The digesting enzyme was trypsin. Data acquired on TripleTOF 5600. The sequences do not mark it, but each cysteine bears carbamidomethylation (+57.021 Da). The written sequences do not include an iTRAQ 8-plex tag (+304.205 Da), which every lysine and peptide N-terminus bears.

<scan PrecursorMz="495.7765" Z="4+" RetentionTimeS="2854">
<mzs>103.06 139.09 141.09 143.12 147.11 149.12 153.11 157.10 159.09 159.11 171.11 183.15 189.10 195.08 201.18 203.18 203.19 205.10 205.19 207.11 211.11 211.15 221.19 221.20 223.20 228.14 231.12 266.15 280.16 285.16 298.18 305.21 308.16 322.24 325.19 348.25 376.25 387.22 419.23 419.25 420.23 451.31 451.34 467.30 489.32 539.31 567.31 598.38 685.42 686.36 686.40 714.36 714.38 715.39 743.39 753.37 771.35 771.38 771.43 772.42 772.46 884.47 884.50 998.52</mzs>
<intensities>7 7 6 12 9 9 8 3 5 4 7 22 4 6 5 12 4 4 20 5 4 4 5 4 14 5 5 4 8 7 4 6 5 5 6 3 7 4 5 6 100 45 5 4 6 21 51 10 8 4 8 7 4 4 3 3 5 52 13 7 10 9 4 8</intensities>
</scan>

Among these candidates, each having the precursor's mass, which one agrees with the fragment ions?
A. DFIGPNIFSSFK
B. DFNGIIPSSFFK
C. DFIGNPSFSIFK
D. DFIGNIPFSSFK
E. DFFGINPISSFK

DFFGINPISSFK (E). The matched b and y ions number 5 for A, 3 for B, 3 for C, 5 for D and 9 for E.

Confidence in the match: 0.99
Annotated peaks: 143.12: int GI-CO; 171.11: int GI; 280.16: int PIS-H2O; 298.18: int PIS; 420.23: b1; 451.31: y1; 539.31: a2; 567.31: b2; 598.38: y2; 685.42: y3; 686.36: a3; 714.38: b3; 743.39: a4; 753.37: b4-H2O; 771.38: b4; 772.42: y11-NH3++; 772.46: y4; 884.47: b5; 998.52: b6